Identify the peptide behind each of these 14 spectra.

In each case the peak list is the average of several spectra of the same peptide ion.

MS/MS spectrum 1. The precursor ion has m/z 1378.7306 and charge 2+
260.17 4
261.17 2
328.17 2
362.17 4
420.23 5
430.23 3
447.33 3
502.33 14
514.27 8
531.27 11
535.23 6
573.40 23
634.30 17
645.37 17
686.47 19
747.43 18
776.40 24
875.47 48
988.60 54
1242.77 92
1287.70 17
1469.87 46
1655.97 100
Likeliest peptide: LQGSQFDVILADAVGPC[Carbamidomethyl]GELLAELLK
Certainty: 0.90
Runners-up: none
Fragment matches: 260.17 [y2]; 502.33 [y4]; 514.27 [b5]; 573.40 [y5]; 686.47 [y6]; 776.40 [b7]; 875.47 [b8]; 988.60 [b9]; 1242.77 [y11]; 1287.70 [b12]; 1469.87 [y14]; 1655.97 [y16]

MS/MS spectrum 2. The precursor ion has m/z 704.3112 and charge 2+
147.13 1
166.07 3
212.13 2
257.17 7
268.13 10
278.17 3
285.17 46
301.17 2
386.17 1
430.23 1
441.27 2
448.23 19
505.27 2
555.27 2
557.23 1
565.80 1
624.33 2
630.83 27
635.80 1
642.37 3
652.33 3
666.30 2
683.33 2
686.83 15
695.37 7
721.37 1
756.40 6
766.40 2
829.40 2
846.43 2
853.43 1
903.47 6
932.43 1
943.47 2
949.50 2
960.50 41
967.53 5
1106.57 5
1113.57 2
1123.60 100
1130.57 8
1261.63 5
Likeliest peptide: FHYGFNSNYMK
Certainty: 0.99
Runners-up: none
Fragment matches: 147.13 [y1]; 257.17 [a2]; 268.13 [b2-NH3]; 278.17 [y2]; 285.17 [b2]; 430.23 [b3-H2O]; 441.27 [y3]; 448.23 [b3]; 505.27 [b4]; 555.27 [y4]; 630.83 [y10++]; 642.37 [y5]; 652.33 [b5]; 695.37 [precursor-H2O++]; 756.40 [y6]; 766.40 [b6]; 853.43 [b7]; 903.47 [y7]; 943.47 [y8-NH3]; 949.50 [b8-H2O]; 960.50 [y8]; 967.53 [b8]; 1106.57 [y9-NH3]; 1123.60 [y9]; 1130.57 [b9]; 1261.63 [b10]

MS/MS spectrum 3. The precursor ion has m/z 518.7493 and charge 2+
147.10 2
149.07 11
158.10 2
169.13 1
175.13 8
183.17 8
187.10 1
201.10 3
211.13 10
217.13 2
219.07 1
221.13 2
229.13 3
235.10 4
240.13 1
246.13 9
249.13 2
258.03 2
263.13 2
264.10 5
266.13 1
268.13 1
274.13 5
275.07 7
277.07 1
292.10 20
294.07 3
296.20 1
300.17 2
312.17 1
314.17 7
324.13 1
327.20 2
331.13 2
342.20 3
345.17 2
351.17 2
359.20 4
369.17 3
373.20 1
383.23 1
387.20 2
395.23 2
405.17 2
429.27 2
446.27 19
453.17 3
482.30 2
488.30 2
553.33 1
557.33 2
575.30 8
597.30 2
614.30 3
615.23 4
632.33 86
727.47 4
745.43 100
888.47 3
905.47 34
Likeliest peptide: MC[Carbamidomethyl]LGESLAR
Certainty: 0.99
Runners-up: none
Fragment matches: 175.13 [y1]; 229.13 [y2-NH3]; 246.13 [y2]; 264.10 [a2]; 274.13 [b2-H2O]; 275.07 [b2-NH3]; 292.10 [b2]; 342.20 [y3-NH3]; 359.20 [y3]; 387.20 [b3-H2O]; 405.17 [b3]; 429.27 [y4-NH3]; 446.27 [y4]; 557.33 [y5-H2O]; 575.30 [y5]; 614.30 [y6-H2O]; 615.23 [y6-NH3]; 632.33 [y6]; 727.47 [y7-H2O]; 745.43 [y7]; 888.47 [y8-NH3]; 905.47 [y8]

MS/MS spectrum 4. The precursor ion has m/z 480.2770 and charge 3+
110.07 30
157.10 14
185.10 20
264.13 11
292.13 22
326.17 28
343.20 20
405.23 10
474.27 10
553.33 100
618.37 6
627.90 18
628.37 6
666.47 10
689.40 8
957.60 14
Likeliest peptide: SPSPLPGHIPIPAR
Certainty: 0.90
Runners-up: none
Fragment matches: 110.07 [Imm-H]; 157.10 [a2 or y1-H2O]; 185.10 [b2]; 326.17 [y3-NH3]; 343.20 [y3]; 474.27 [precursor-H2O+++]; 553.33 [y5]; 618.37 [b7-H2O]; 627.90 [y12++]; 666.47 [y6]; 957.60 [y9]

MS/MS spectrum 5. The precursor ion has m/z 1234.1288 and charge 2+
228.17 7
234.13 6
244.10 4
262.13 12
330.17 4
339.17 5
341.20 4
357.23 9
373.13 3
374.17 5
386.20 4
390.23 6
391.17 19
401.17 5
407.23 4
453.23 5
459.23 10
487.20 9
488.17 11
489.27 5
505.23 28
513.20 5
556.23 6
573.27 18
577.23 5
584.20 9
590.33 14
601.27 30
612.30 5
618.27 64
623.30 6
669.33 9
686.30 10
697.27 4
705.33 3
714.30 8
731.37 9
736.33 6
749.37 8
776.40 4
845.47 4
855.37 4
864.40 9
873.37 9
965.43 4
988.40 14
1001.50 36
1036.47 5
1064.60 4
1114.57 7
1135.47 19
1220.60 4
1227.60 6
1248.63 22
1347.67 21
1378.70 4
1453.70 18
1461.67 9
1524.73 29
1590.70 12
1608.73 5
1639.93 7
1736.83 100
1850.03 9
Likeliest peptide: NFENLIPDAPELIHDFLVNEK
Certainty: 0.99
Runners-up: none
Fragment matches: 234.13 [a2]; 244.10 [b2-H2O]; 262.13 [b2]; 374.17 [b3-NH3]; 390.23 [y3]; 391.17 [b3]; 487.20 [b4-H2O]; 488.17 [b4-NH3]; 489.27 [y4]; 505.23 [b4]; 590.33 [a5]; 601.27 [b5-NH3]; 618.27 [b5]; 714.30 [b6-NH3]; 731.37 [b6]; 749.37 [y6]; 864.40 [y7]; 1001.50 [y8]; 1114.57 [y9]; 1227.60 [y10]; 1453.70 [y12]; 1524.73 [y13]; 1639.93 [y14]; 1736.83 [y15]; 1850.03 [y16]

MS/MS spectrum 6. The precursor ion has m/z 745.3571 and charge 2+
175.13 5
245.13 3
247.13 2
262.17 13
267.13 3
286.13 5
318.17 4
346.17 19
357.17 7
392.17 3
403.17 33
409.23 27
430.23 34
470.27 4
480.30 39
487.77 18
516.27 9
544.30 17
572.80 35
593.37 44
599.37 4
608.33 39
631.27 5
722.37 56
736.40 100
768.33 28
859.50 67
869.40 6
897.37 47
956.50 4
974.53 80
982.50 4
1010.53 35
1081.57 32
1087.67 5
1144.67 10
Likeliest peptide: Q[Gln->pyro-Glu]YAGLDHELAFSR
Certainty: 0.99
Runners-up: none
Fragment matches: 175.13 [y1]; 245.13 [y2-NH3]; 247.13 [a2]; 262.17 [y2]; 318.17 [a3]; 346.17 [b3]; 392.17 [y3-NH3]; 403.17 [b4]; 409.23 [y3]; 430.23 [y7++]; 480.30 [y4]; 487.77 [y8++]; 516.27 [b5]; 544.30 [y9++]; 572.80 [y10++]; 593.37 [y5]; 599.37 [y11-H2O++]; 608.33 [y11++]; 631.27 [b6]; 722.37 [y6]; 736.40 [precursor-H2O++]; 768.33 [b7]; 859.50 [y7]; 869.40 [a8]; 897.37 [b8]; 956.50 [y8-H2O]; 974.53 [y8]; 982.50 [a9]; 1010.53 [b9]; 1081.57 [b10]; 1087.67 [y9]; 1144.67 [y10]

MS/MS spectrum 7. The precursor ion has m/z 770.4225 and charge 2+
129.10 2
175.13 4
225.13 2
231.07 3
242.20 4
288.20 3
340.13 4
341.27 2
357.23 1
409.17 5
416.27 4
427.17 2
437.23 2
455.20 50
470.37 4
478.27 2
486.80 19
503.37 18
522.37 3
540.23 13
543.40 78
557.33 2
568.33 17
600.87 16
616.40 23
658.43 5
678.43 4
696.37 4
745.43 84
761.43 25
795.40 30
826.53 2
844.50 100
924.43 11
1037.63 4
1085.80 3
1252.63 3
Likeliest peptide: Q[Gln->pyro-Glu]LDDLKVELSQLR
Certainty: 0.99
Runners-up: none
Fragment matches: 175.13 [y1]; 225.13 [b2]; 288.20 [y2]; 340.13 [b3]; 416.27 [y3]; 427.17 [a4]; 437.23 [b4-H2O]; 455.20 [b4]; 486.80 [y8++]; 503.37 [y4]; 540.23 [a5]; 543.40 [y9++]; 568.33 [b5]; 600.87 [y10++]; 616.40 [y5]; 658.43 [y11++]; 678.43 [b6-H2O]; 696.37 [b6]; 745.43 [y6]; 761.43 [precursor-H2O++]; 795.40 [b7]; 826.53 [y7-H2O]; 844.50 [y7]; 924.43 [b8]; 1037.63 [b9]; 1085.80 [y9]; 1252.63 [b11]

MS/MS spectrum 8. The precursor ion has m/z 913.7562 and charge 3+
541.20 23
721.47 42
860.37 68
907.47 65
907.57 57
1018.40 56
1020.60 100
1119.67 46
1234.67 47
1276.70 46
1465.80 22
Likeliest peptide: EEHYLC[Carbamidomethyl]DAQQC[Carbamidomethyl]ADVIWQYGLLK
Certainty: 0.90
Runners-up: none
Fragment matches: 541.20 [b4-H2O]; 721.47 [y6]; 860.37 [b14++]; 907.47 [y7]; 1018.40 [b8]; 1020.60 [y8]; 1119.67 [y9]; 1234.67 [y10]; 1465.80 [y12]

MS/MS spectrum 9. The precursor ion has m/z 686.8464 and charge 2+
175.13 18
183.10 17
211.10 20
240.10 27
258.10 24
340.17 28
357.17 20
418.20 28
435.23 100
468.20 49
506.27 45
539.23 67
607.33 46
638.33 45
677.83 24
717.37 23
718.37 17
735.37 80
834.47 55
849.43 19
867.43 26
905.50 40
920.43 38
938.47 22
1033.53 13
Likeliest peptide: Q[Gln->pyro-Glu]VEQAVQTAPYR
Certainty: 0.99
Runners-up: none
Fragment matches: 175.13 [y1]; 183.10 [a2]; 211.10 [b2]; 340.17 [b3]; 418.20 [y3-NH3 or y7++]; 435.23 [y3]; 468.20 [b4]; 506.27 [y4]; 539.23 [b5]; 607.33 [y5]; 638.33 [b6]; 677.83 [precursor-H2O++]; 717.37 [y6-H2O]; 735.37 [y6]; 834.47 [y7]; 849.43 [b8-H2O]; 867.43 [b8]; 905.50 [y8]; 920.43 [b9-H2O]; 938.47 [b9]; 1033.53 [y9]

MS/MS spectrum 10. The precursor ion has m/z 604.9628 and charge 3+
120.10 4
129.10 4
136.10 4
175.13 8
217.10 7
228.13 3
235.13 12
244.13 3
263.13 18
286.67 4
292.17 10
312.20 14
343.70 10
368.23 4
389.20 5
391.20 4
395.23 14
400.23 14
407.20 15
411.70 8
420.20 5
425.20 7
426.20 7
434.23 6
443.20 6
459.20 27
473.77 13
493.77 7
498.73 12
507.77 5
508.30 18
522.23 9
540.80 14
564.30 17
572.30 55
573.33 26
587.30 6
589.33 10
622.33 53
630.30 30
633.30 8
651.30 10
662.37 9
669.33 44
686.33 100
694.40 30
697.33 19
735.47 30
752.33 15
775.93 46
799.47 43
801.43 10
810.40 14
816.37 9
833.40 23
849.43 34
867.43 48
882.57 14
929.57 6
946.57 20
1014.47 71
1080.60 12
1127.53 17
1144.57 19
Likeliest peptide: FDYKDPTFLNLM[Oxidation]HR
Certainty: 0.99
Runners-up: none
Fragment matches: 136.10 [Imm-Y]; 175.13 [y1]; 235.13 [a2]; 263.13 [b2]; 286.67 [y4++]; 312.20 [y2]; 343.70 [y5++]; 400.23 [y6++]; 425.20 [b7-H2O++]; 434.23 [b7++]; 459.20 [y3]; 473.77 [y7++]; 498.73 [b8-H2O++]; 507.77 [b8++]; 572.30 [y4]; 573.33 [y4 isotope]; 630.30 [y10++]; 651.30 [b5-H2O]; 669.33 [b5]; 686.33 [y5]; 694.40 [y11++]; 775.93 [y12++]; 799.47 [y6]; 833.40 [y13++]; 849.43 [b7-H2O]; 867.43 [b7]; 929.57 [y7-NH3]; 946.57 [y7]; 1014.47 [b8]; 1127.53 [b9]; 1144.57 [y9]

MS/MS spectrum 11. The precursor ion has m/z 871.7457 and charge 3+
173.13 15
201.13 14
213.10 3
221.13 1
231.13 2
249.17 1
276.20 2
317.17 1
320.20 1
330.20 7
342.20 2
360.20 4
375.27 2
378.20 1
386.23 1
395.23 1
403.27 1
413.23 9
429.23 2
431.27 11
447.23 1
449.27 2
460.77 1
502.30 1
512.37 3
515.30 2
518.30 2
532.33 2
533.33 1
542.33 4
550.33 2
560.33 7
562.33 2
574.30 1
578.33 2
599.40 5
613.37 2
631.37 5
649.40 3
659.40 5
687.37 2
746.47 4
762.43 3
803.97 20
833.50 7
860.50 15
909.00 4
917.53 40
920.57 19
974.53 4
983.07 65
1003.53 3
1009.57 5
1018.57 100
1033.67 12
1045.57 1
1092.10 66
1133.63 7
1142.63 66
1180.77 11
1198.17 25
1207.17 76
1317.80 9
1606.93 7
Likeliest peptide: SIETFAMNIC[Carbamidomethyl]EHFLSSFSHVTR
Certainty: 0.99
Runners-up: none
Fragment matches: 173.13 [a2]; 201.13 [b2]; 276.20 [y2]; 330.20 [b3]; 375.27 [y3]; 413.23 [b4-H2O]; 431.27 [b4]; 512.37 [y4]; 550.33 [a5]; 560.33 [b5-H2O]; 578.33 [b5]; 599.40 [y5]; 631.37 [b6-H2O]; 649.40 [b6]; 659.40 [y11++]; 746.47 [y6]; 803.97 [y13++]; 833.50 [y7]; 860.50 [y14++]; 917.53 [y15++]; 920.57 [y8]; 983.07 [y16++]; 1009.57 [y17-H2O++]; 1018.57 [y17++]; 1033.67 [y9]; 1092.10 [y18++]; 1133.63 [y19-H2O++]; 1142.63 [y19++]; 1180.77 [y10]; 1198.17 [y20-H2O++]; 1207.17 [y20++]; 1317.80 [y11]; 1606.93 [y13]

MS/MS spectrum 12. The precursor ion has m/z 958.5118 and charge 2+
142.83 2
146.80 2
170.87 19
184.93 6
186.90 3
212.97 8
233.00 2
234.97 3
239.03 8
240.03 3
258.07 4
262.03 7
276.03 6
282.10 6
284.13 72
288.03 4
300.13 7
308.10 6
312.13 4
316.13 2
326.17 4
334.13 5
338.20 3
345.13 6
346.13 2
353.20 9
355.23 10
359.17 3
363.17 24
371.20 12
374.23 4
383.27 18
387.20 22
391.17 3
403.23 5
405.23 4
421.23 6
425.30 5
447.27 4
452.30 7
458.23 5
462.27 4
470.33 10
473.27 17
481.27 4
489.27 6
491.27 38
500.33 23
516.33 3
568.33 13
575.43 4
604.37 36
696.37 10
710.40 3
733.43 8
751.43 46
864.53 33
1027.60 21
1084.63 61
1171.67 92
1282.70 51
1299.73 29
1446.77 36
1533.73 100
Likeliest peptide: AVLVSFQSGYLFIQTDK
Certainty: 0.99
Runners-up: none
Fragment matches: 262.03 [y2]; 284.13 [b3]; 345.13 [y3-H2O]; 355.23 [a4]; 363.17 [y3]; 383.27 [b4]; 452.30 [b5-H2O]; 470.33 [b5]; 473.27 [y4-H2O]; 491.27 [y4]; 604.37 [y5]; 733.43 [y6-H2O]; 751.43 [y6]; 864.53 [y7]; 1027.60 [y8]; 1084.63 [y9]; 1171.67 [y10]; 1282.70 [y11-NH3]; 1299.73 [y11]; 1446.77 [y12]; 1533.73 [y13]

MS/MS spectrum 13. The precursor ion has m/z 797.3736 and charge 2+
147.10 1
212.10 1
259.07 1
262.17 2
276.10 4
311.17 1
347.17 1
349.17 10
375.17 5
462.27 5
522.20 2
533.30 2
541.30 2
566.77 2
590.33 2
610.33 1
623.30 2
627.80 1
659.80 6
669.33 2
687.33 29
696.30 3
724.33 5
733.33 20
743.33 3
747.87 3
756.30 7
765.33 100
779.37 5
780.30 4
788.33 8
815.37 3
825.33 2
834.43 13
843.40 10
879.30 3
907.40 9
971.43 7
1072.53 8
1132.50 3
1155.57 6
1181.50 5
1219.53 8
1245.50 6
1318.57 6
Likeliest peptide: M[Oxidation]QVM[Oxidation]THFPGAISDK
Certainty: 0.99
Runners-up: none
Fragment matches: 147.10 [y1]; 259.07 [b2-NH3]; 262.17 [y2]; 276.10 [b2]; 347.17 [a3]; 349.17 [y3]; 375.17 [b3]; 462.27 [y4]; 522.20 [b4]; 533.30 [y5]; 590.33 [y6]; 623.30 [b5]; 659.80 [y12++]; 669.33 [y7-H2O]; 687.33 [y7]; 743.33 [b6-NH3]; 788.33 [precursor-H2O++]; 834.43 [y8]; 879.30 [a7]; 907.40 [b7]; 971.43 [y9]; 1072.53 [y10]; 1132.50 [b10]; 1219.53 [y11]; 1245.50 [b11]; 1318.57 [y12]

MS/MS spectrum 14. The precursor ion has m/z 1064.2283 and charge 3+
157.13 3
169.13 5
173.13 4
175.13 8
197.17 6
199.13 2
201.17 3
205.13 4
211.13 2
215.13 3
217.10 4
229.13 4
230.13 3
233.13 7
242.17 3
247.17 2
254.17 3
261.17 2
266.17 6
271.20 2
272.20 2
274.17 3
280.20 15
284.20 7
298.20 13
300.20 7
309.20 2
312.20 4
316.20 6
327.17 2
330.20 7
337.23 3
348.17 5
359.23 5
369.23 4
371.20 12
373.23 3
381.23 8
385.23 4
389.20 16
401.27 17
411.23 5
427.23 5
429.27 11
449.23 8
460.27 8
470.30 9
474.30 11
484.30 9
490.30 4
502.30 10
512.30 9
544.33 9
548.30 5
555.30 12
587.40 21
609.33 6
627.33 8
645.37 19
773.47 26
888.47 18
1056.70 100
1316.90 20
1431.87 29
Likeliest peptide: TATDIASEVLQTPVTMTDLFSPVSVWLLR
Certainty: 0.90
Runners-up: none
Fragment matches: 157.13 [y1-H2O]; 173.13 [b2]; 175.13 [y1]; 201.17 [y3++]; 271.20 [y2-NH3]; 274.17 [b3]; 371.20 [b4-H2O]; 389.20 [b4]; 401.27 [y3]; 474.30 [a5]; 484.30 [b5-H2O]; 502.30 [b5]; 555.30 [b6-H2O]; 587.40 [y4]; 773.47 [y6]; 888.47 [b9]; 1056.70 [y9]; 1316.90 [y11]; 1431.87 [y12]

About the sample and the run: Sampled organism(s): Rattus norvegicus. How were the ions fragmented? By CID. MS2 resolution: low (0.5 m/z tolerance).